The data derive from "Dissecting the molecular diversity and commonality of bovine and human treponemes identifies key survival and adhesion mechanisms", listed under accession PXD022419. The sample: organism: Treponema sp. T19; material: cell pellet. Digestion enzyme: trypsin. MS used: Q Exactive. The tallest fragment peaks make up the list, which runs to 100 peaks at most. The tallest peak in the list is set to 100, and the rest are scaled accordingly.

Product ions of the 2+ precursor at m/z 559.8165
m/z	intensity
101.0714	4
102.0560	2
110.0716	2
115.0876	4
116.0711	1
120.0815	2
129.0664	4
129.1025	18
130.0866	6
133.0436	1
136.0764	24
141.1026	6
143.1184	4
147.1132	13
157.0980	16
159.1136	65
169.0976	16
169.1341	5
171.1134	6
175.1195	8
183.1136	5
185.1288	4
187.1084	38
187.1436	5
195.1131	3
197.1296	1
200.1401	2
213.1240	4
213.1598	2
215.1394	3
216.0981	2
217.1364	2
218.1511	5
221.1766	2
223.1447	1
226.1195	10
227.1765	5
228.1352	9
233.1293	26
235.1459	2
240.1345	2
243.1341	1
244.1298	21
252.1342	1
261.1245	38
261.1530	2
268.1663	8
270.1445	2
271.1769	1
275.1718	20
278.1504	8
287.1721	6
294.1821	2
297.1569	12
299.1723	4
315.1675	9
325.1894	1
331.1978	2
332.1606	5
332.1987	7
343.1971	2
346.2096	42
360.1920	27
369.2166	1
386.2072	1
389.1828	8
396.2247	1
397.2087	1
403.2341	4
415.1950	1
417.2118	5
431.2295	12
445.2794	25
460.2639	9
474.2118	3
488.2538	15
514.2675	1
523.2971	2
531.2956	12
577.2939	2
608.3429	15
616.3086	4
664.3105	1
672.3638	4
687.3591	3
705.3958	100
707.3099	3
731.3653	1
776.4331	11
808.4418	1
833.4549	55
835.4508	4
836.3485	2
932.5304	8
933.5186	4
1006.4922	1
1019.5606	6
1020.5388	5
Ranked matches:
- VSVGAPYVAGAK (prob. 99%)
PTMs: none
Calculated monoisotopic mass: 1117.6132 Da
Error: +4.7 ppm
Bonds covered: 11 of 11
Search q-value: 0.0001
Precursor neutral mass: 1117.618 Da
Residues the ladder does not order: none
Fragment annotation:
| m/z | ion |
|---|---|
| 147.1132 | y1 |
| 218.1511 | y2 |
| 275.1718 | y3 |
| 346.2096 | y4 |
| 445.2794 | y5 |
| 608.3429 | y6 |
| 705.3958 | y7 |
| 776.4331 | y8 |
| 833.4549 | y9 |
| 932.5304 | y10 |
| 1019.5606 | y11 |
| 187.1084 | b2 |
| 343.1971 | b4 |
| 129.1025 | y1-H2O |
| 130.0866 | y1-NH3 |
| 200.1401 | y2-H2O |
| 169.0976 | b2-H2O |
| 268.1663 | b3-H2O |
| 325.1894 | b4-H2O |
| 396.2247 | b5-H2O |
| 159.1136 | a2 |
| 101.0714 | GA-CO internal |
| 129.0664 | GA internal |
| 143.1184 | VA-CO internal |
| 157.0980 | VG internal |
| 171.1134 | VA internal |
| 226.1195 | GAP internal |
| 228.1352 | VGA internal |
| 233.1293 | PY-CO internal |
| 244.1298 | SVG internal |
| 261.1245 | PY internal |
| 299.1723 | VAGA internal |
| 315.1675 | SVGA internal |
| 332.1606 | APY internal |
| 360.1920 | PYV internal |
| 389.1828 | GAPY internal |
| 431.2295 | APYV internal |
| 488.2538 | PYVAG internal |
| 136.0764 | imm Y |